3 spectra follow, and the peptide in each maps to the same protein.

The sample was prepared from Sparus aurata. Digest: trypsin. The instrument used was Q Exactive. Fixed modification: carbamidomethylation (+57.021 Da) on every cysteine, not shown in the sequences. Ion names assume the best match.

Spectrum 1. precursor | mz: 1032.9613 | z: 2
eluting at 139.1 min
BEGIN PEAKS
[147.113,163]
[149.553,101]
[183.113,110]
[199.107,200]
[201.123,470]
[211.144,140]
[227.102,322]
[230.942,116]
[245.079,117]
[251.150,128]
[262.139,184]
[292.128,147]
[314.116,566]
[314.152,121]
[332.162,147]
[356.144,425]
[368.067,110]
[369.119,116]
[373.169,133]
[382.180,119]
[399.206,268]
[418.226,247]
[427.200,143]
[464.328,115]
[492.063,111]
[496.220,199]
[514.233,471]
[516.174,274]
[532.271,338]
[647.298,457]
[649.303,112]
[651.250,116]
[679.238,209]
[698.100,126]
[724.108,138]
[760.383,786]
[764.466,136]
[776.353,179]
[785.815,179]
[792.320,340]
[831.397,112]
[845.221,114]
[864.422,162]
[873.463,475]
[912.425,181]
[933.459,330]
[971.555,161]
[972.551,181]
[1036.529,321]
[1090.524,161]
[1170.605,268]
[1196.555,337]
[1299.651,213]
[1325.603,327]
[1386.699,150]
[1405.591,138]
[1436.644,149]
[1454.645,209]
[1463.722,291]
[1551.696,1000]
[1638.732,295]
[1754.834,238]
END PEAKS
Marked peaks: y1+ at 147.113; internal-LS-H2O at 183.113; internal-PE-CO at 199.107; internal-LS at 201.123; internal-PE at 227.102; y2+ at 262.139; b3+ at 314.116; internal-MLS-H2O at 314.152; internal-MLS at 332.162; internal-PEE at 356.144; a4+ at 399.206; y4+ at 418.226; b4+ at 427.200; b5-H2O+ at 496.220; b5+ at 514.233; internal-PEEC at 516.174; y5+ at 532.271; y6+ at 647.298; internal-PEECY at 679.238; y7+ at 760.383; y13++ at 776.353; internal-PEECYI at 792.320; y8+ at 873.463; y9+ at 1036.529; y10+ at 1196.555; y11+ at 1325.603; y12-H2O+ at 1436.644; y12+ at 1454.645; y13+ at 1551.696; y14+ at 1638.732
Proposed peptides:
- (-17.03)-QAMLSPEECYILDNGVDK [99%]

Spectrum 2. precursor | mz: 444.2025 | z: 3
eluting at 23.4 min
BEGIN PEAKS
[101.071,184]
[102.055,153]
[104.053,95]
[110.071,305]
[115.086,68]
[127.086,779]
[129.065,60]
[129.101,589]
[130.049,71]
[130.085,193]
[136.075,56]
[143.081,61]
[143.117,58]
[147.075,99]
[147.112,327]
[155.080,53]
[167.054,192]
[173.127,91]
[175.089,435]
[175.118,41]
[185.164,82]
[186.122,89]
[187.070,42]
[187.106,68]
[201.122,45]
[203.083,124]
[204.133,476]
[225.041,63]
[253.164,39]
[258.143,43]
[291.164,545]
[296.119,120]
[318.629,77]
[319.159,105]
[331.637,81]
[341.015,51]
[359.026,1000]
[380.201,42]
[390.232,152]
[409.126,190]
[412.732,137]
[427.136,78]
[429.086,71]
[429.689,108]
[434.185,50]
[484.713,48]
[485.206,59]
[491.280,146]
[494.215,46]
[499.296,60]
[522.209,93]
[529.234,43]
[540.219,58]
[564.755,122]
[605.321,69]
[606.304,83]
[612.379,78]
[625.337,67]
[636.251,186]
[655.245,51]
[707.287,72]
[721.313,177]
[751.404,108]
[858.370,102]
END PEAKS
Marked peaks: imm Q at 101.071; imm M at 104.053; imm H at 110.071; y1-H2O+ at 129.101; y1-NH3+ at 130.085; y1+ at 147.112; a2+ at 175.089; y2-H2O+ at 186.122; y2-NH3+ at 187.106; b2+ at 203.083; y2+ at 204.133; y3+ at 319.159; y8++ at 429.689; y4+ at 434.185; y9-H2O++ at 484.713; y9-NH3++ at 485.206; y10++ at 529.234; y11++ at 564.755; y7+ at 721.313; y8+ at 858.370
Proposed peptides:
- AMAAQHGMVDDGK [99%]
Likely also present: ECHLNADTVSGK/3 at m/z 444.21, with y3+ at 291.164; y4+ at 390.232; b3+ at 427.136; y5+ at 491.280; b4+ at 540.219; y6+ at 606.304

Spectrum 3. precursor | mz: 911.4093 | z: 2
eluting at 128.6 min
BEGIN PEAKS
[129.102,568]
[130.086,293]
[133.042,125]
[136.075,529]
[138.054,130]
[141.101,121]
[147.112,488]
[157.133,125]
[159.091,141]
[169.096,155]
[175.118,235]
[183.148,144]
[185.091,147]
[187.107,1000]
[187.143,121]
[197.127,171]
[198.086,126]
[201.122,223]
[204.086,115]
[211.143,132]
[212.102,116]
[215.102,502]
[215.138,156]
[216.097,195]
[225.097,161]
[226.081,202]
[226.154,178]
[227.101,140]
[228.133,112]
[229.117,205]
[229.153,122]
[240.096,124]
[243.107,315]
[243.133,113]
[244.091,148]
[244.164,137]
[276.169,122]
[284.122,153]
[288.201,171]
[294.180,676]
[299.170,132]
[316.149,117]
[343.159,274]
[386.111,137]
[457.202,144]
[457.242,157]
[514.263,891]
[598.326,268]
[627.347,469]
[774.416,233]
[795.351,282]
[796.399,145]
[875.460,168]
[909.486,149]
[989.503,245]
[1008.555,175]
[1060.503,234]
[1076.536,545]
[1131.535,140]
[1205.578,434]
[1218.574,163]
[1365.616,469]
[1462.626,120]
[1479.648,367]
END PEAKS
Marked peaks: y1-H2O+ at 129.102; y1-NH3+ at 130.086; imm C(cam) at 133.042; imm Y at 136.075; y1+ at 147.112; a2+ at 187.107; internal-NT-H2O at 198.086; b2+ at 215.102; internal-NT at 216.097; internal-VQ at 228.133; internal-QN at 243.107; y2-H2O+ at 276.169; y2+ at 294.180; b3+ at 343.159; b4+ at 457.202; y3+ at 457.242; y4+ at 514.263; y5+ at 627.347; y6+ at 774.416; y13-H2O++ at 795.351; y7+ at 875.460; y8+ at 989.503; y9+ at 1076.536; y10+ at 1205.578; y11+ at 1365.616; y12-NH3+ at 1462.626; y12+ at 1479.648
Proposed peptides:
- DVQNCESNTFLGYFK [99%]

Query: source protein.
Scinderin like b (scinlb, A0A671XT38).

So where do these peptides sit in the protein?
DVQNCESNTFLGYFK (145-159), QAMLSPEECYILDNGVDK (320-337), AMAAQHGMVDDGK (429-441).

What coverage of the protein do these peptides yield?
46 of 784 residues, which is 6%.